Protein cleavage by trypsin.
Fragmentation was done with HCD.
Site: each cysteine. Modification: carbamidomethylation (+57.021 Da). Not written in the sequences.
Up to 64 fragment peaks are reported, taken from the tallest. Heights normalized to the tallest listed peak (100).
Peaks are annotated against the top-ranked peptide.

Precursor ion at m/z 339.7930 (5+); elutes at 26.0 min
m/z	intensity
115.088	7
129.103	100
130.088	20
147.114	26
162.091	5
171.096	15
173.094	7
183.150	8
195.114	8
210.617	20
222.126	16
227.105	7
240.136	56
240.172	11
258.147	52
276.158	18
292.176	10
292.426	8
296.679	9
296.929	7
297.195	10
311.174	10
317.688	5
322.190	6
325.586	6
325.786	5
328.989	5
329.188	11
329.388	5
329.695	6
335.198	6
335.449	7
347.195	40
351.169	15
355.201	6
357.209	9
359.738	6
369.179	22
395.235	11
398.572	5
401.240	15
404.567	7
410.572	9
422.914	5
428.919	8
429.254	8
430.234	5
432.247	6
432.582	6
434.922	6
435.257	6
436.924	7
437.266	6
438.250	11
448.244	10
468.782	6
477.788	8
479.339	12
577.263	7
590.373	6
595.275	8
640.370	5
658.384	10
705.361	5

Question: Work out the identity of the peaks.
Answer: 129.103 y1-H2O, 130.088 y1-NH3, 147.114 y1, 173.094 int(TA), 227.105 int(EP), 240.136 b2-H2O, 258.147 b2, 276.158 y2, 297.195 int(KPA), 329.188 y3-H2O, 329.695 y6^2, 347.195 y3, 355.201 int(KEP), 369.179 b3-H2O, 430.234 y4-H2O, 436.924 y12^3, 448.244 y4, 468.782 y9-H2O^2, 477.788 y9^2, 595.275 b5-H2O, 640.370 y6-H2O, 658.384 y6

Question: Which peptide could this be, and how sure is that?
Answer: EKEPEKPAKPLTAEK 0.99

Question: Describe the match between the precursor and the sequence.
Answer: theoretical_mz=339.7923; error=+2.1 ppm.

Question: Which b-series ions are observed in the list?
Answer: b2.

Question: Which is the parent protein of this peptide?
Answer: Stromal membrane-associated protein 1 (SMAP1, Q8IYB5), residues 178 to 192.

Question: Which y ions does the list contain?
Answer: y1, y2, y3, y4, y6, y9 and y12.